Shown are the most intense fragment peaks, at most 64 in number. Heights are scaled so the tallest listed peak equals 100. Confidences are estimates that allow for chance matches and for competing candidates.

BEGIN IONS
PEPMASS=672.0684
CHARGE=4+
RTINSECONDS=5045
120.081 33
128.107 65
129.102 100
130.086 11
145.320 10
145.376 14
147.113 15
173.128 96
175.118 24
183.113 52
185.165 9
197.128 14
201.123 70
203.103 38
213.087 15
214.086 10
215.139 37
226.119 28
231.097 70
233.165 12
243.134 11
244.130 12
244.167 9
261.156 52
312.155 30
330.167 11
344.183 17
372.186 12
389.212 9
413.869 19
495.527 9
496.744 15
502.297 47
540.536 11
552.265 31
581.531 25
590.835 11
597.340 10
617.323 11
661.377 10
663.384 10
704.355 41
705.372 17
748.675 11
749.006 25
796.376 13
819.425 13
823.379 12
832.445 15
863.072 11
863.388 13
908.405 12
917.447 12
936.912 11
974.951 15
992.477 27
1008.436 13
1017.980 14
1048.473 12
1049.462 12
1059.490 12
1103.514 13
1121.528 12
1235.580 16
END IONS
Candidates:
- VTELFM[Oxidation]DNKNELDQC[Carbamidomethyl]KSDLQNK	confident, 99%
Mods: oxidation on M6 and carbamidomethylation on C15
Formula: C111H181N31O42S2
Bonds covered: 15 of 21
Protein's organism: Homo sapiens
Precursor neutral mass: 2684.244 Da
Assigned peaks: F immonium = 120.081; y1-H2O = 129.102; y1-NH3 = 130.086; y1 = 147.113; a2 = 173.128; b2-H2O = 183.113; b2 = 201.123; internal TE-CO = 203.103; internal TE-H2O = 213.087; internal EL-CO = 215.139; internal TE = 231.097; internal EL = 243.134; y2-NH3 = 244.130; y2 = 261.156; b3-H2O = 312.155; b3 = 330.167; internal TEL = 344.183; y3-NH3 = 372.186; y3 = 389.212; y8 2+ = 496.744; y4 = 502.297; y9-NH3 2+ = 552.265; y5 = 617.323; y6 = 704.355; y13 2+ = 796.376; y7 = 832.445; y15 2+ = 917.447; y16 2+ = 974.951; y8 = 992.477; y17 2+ = 1048.473; y9-NH3 = 1103.514; y10 = 1235.580

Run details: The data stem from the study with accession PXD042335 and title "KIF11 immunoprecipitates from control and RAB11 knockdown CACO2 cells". The origin of the sample is Homo sapiens. Peptides were produced with trypsin as the protease. Setup: Q Exactive HF, HCD.